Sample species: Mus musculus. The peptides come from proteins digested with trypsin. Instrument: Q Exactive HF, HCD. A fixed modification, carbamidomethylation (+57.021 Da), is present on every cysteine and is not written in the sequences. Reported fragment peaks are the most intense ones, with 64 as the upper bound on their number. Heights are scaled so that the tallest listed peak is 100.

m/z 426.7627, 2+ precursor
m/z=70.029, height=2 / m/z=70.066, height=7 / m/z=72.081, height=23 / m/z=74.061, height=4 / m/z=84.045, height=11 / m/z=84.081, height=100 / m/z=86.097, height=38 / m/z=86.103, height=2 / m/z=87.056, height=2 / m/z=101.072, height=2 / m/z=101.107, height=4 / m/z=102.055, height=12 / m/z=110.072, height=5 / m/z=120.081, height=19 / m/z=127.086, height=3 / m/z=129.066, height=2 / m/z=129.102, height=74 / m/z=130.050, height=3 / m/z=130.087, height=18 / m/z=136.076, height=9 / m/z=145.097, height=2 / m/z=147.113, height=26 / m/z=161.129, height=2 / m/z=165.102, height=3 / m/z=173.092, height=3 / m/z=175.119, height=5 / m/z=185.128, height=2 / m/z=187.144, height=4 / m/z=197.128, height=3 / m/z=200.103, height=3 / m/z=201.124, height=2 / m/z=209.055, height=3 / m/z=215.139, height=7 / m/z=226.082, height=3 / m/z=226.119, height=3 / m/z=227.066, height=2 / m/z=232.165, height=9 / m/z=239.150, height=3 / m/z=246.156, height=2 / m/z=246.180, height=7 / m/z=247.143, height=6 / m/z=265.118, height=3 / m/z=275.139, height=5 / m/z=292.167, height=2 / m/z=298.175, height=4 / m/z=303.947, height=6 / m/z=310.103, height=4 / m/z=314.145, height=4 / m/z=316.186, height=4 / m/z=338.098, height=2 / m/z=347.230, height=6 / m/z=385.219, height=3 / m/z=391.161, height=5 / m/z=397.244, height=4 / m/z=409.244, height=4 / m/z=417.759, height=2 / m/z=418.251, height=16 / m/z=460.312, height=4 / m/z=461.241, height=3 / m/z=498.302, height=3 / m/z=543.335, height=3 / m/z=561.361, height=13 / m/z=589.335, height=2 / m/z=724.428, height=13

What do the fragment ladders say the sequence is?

The precursor m/z of 426.7627 at charge 2+ translates to a neutral mass of 851.511 Da.

Beginning at water plus a proton (19.018), read the y ions from the C-terminus:
y1 147.113: +128.095 = K
y2 246.180: +99.067 = V
y3 347.230: +101.050 = T
y4 460.312: +113.082 = L/I
y5 561.361: +101.049 = T
y6 724.428: +163.067 = Y
Intact peptide (MH+) less the final y ion: 128.09 = K

The spectrum matches KYTLTVK, whose calculated mass is 851.512 Da. The masses do not tell L from I, so that choice is not read from the ladders.

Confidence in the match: 99%
Marked peaks:
m/z 147.113: y1 +K
m/z 246.180: y2 +V
m/z 347.230: y3 +T
m/z 460.312: y4 +L
m/z 561.361: y5 +T
m/z 724.428: y6 +Y
m/z 292.167: b2 +KY
m/z 129.102: y1-H2O
m/z 130.087: y1-NH3
m/z 275.139: b2-NH3
m/z 589.335: b5-H2O
m/z 101.107: a1
m/z 417.759: precursor-H2O(2+)
m/z 418.251: precursor-NH3(2+)
m/z 298.175: internal TLT-H2O
m/z 316.186: internal TLT
m/z 72.081: Imm-V
m/z 74.061: Imm-T
m/z 84.081: Imm-K-NH3
m/z 86.097: Imm-L/I
m/z 136.076: Imm-Y